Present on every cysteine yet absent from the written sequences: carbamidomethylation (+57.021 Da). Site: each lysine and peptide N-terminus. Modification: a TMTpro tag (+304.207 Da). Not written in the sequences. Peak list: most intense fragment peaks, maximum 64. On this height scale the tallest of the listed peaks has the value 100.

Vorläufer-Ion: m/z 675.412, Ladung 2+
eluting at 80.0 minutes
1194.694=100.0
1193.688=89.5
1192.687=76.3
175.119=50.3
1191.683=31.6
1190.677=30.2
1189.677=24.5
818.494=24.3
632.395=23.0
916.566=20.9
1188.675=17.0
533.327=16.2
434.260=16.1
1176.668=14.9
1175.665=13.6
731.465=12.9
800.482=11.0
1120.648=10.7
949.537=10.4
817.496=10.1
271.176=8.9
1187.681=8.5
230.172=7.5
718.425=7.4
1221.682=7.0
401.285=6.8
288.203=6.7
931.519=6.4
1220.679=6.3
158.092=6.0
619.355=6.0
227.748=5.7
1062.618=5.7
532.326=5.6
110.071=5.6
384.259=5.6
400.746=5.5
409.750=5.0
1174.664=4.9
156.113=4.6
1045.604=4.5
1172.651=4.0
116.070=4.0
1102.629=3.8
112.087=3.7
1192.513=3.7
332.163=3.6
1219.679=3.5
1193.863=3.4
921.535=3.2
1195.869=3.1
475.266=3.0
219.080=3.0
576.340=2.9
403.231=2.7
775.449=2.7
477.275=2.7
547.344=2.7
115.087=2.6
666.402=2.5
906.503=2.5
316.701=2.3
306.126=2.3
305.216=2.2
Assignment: EVVVSMLLR (confidence 0.99)
Chemical formula: C54[13C]7H109N13[15N]2O16S
Cleavages seen: 8 of 8
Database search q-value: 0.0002
Observed mass: 1348.809 Da
Ion assignments:
imm. R-NH3 112.087
y1-NH3 158.092
y1 175.119
y2-NH3 271.176
y2 288.203
tag ion 305.216
internal SML 332.163
y3-NH3 384.259
y3 401.285
b1 434.260
y4 532.326
b2 533.327
y5 619.355
b3 632.395
p-H2O 2+ 666.402
y6 718.425
b4 731.465
b5-H2O 800.482
y7 817.496
b5 818.494
y8 916.566
a6 921.535
b6-H2O 931.519
b6 949.537
b7 1062.618

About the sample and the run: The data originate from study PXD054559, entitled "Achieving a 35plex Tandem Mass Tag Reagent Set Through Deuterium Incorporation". Organism: Homo sapiens. Conditions of this sample: material: cells. The digestion used trypsin. Note that fragmentation was by HCD.